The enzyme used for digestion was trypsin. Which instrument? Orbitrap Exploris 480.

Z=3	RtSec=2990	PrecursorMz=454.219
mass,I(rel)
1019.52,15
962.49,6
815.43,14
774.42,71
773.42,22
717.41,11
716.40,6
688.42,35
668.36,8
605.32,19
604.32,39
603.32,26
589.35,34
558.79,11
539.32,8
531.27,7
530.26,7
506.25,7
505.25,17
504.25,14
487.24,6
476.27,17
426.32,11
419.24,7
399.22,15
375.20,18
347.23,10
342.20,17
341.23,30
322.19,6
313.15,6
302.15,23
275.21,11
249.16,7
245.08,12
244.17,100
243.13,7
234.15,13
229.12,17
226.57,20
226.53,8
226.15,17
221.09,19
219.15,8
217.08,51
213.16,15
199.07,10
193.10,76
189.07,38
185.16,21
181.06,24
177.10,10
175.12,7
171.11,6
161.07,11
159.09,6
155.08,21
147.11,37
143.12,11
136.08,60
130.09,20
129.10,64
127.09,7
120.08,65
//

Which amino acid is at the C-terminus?
Residue: lysine (K).

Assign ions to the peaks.
147.11 (y1 +K) | 275.21 (y2 +K) | 539.32 (y4 +TY) | 668.36 (y5 +E) | 815.43 (y6 +F) | 1019.52 (y8 +GF) | 558.79 (y9++ +P) | 245.08 (b2 +DE) | 129.10 (y1-H2O) | 130.09 (y1-NH3) | 217.08 (a2) | 120.08 (immonium F) | 136.08 (immonium Y)

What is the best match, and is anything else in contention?
DEPGFFETYKK
Est. probability: 99%
Probable co-eluting peptide: MGIVEMPK, 2+, precursor 452.74. Ions: 189.07 (b2) | 244.17 (y2) | 302.15 (b3) | 375.20 (y3) | 504.25 (y4) | 530.26 (b5) | 603.32 (y5) | 716.40 (y6) | 773.42 (y7)